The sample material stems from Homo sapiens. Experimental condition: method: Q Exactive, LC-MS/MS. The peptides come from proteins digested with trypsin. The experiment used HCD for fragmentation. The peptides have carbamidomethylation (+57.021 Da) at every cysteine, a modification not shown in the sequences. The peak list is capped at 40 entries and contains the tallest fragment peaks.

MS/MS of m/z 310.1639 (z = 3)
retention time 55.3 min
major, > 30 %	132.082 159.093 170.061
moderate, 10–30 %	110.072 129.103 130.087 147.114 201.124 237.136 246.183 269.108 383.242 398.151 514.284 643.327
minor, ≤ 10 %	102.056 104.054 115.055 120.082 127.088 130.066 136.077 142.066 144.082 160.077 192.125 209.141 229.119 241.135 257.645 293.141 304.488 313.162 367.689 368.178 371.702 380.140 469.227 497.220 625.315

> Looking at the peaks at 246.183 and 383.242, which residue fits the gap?
They sit 137.059 apart, and that matches histidine (H) (residue mass 137.059).

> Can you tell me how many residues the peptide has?
A total of 7 residues.

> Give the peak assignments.
mz,ion
147.114,y1
246.183,y2
383.242,y3
192.125,y3++
514.284,y4
257.645,y4++
643.327,y5
371.702,y6++
129.103,y1-H2O
130.087,y1-NH3
625.315,y5-H2O
313.162,y5-H2O++
304.488,precursor-NH3+++
368.178,int. MHV
380.140,int. EMH-H2O
398.151,int. EMH
497.220,int. VEMH
102.056,imm(E)
104.054,imm(M)
110.072,imm(H)
159.093,imm(W)

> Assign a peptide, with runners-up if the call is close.
1. WVEMHVK: near certain

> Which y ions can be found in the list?
y1, y2, y3, y4, y5 and y6.